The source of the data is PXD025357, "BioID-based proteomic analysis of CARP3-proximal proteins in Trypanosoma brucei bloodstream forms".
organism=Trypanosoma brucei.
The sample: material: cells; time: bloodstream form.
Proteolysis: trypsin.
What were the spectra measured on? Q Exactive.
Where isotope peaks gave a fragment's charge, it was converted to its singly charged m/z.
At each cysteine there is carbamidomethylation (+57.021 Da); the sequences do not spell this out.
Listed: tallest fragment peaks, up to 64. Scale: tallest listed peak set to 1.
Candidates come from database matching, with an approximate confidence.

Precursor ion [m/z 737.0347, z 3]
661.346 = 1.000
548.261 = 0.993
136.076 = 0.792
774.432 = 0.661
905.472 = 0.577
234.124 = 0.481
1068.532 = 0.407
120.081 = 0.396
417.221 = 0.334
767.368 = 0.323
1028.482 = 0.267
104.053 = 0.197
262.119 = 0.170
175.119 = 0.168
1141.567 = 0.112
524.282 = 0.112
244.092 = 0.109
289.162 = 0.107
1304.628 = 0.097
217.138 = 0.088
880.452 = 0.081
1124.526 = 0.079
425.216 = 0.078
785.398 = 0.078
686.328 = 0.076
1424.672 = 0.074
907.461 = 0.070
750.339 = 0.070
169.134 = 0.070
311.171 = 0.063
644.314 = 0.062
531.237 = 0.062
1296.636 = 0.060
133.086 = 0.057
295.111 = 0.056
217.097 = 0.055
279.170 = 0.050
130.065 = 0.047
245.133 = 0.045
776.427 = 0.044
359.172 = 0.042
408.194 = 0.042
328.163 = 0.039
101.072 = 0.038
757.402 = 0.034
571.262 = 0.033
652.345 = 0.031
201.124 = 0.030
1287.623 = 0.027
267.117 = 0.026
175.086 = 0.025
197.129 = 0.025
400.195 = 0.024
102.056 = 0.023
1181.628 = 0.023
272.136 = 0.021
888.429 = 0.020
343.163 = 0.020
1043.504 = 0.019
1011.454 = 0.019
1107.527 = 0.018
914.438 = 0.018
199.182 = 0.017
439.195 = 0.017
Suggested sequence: NFPVNNVQDLYMLLMQNR (0.99)
Modified residues: none | Formula: C97H153N27O28S2 | Calculated mass: 2208.0820 Da | Mass error: +0.1 ppm | Bond coverage: 14 of 17 | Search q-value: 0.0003 | Observed mass: 2208.082 Da
Fragment matches: Q immonium 101.072; M immonium 104.053; F immonium 120.081; Y immonium 136.076; int. PV-CO 169.134; y1 175.119; int. PV 197.129; int. ML-CO 217.138; a2 234.124; int. QD 244.092; int. ML 245.133; b2 262.119; int. YM-CO 267.117; y2-NH3 272.136; y2 289.162; int. YM 295.111; int. PVN 311.171; int. VNN 328.163; int. VQD 343.163; b3 359.172; y3-NH3 400.195; int. LYM 408.194; y3 417.221; int. PVNN 425.216; int. PVNNV 524.282; y4-NH3 531.237; y4 548.261; y5-NH3 644.314; int. PVNNVQ 652.345; y5 661.346; b6 686.328; y6-NH3 757.402; y6 774.432; b7 785.398; y7 905.472; b9-NH3 1011.454; b9 1028.482; y8 1068.532; b10 1141.567; y9 1181.628; y10 1296.636; b11 1304.628